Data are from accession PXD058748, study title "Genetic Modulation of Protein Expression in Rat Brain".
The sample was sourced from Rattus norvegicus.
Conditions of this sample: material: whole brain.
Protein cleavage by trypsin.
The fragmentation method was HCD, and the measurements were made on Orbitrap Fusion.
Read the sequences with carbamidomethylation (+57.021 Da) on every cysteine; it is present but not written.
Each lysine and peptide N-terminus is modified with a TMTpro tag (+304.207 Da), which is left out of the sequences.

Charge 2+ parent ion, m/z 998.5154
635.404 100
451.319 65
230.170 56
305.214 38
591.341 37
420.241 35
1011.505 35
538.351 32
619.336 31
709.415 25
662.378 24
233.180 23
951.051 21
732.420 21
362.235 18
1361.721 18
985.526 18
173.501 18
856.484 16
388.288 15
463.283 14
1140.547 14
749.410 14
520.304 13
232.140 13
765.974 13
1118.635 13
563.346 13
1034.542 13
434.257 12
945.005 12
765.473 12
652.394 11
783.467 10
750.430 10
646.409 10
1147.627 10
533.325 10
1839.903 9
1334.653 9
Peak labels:
y1 451.319
y2 538.351
y3 652.394
y4 709.415
y5 856.484
y6 985.526
y9 1334.653
b1 362.235
b2 463.283
b3 520.304
b4 591.341
b5 662.378
b6 749.410
b8 1011.505
b9 1140.547
a4 563.346
tag ion 305.214
Likeliest peptide: GTGAASFDEFGNSK (near certain, 99%)
Modifications: only the fixed ones | Mass error: -1.6 ppm | Backbone bonds with an ion: 12 of 13 | Protein match: Transcription initiation factor IIB (Gtf2b, P62916) | Taxon: Rattus norvegicus | Measured neutral mass: 1995.016 Da | Order not fixed by the main ion series: F7-D8